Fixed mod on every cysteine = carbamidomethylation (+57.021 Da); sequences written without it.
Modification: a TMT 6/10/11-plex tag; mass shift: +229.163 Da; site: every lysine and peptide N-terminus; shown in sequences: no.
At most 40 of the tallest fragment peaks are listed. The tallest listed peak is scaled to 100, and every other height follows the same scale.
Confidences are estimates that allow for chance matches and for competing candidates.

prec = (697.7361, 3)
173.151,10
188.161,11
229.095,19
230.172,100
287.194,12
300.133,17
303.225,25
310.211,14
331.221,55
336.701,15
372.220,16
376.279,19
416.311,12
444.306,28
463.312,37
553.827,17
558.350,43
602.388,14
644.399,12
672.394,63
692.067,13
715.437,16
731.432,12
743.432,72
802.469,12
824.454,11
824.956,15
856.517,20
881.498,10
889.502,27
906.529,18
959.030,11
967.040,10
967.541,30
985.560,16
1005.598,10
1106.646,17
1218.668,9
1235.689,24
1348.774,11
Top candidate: TINNAIETVSAERSK 99%
Mods: only the fixed ones; Formula: C83[13C]8H157N23[15N]2O30; Matched intensity: 89%; Backbone bonds with an ion: 12 of 14; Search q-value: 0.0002; Taxon: Desulfitobacterium hafniense; Observed mass: 2090.186 Da
Annotation:
| m/z | ion |
|---|---|
| 376.28 | y1 |
| 463.31 | y2 |
| 310.21 | y3^2 |
| 906.53 | y6 |
| 1005.60 | y7 |
| 1106.65 | y8 |
| 553.83 | y8^2 |
| 1235.69 | y9 |
| 1348.77 | y10 |
| 824.45 | y13^2 |
| 331.22 | b1 |
| 444.31 | b2 |
| 558.35 | b3 |
| 672.39 | b4 |
| 743.43 | b5 |
| 856.52 | b6 |
| 985.56 | b7 |
| 602.39 | y3-NH3 |
| 731.43 | y4-NH3 |
| 802.47 | y5-NH3 |
| 889.50 | y6-NH3 |
| 1218.67 | y9-NH3 |
| 967.54 | b7-H2O |
| 303.23 | a1 |
| 416.31 | a2 |
| 644.40 | a4 |
| 715.44 | a5 |
| 692.07 | parent-NH3^3 |
| 229.10 | internal NN |
| 300.13 | internal NNA |
| 230.17 | tag ion |
| 824.96 | y13^2 iso1 |

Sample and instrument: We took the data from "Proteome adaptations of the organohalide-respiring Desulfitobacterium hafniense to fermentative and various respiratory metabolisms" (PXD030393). The sample originates from Desulfitobacterium hafniense DCB-2. Sample details: strain: DCB-2; material: cells; extract: OFF-Gel peptide fraction; fraction: 07. Cleaved with trypsin. Fragmentation by HCD; spectra measured on Orbitrap Fusion Lumos.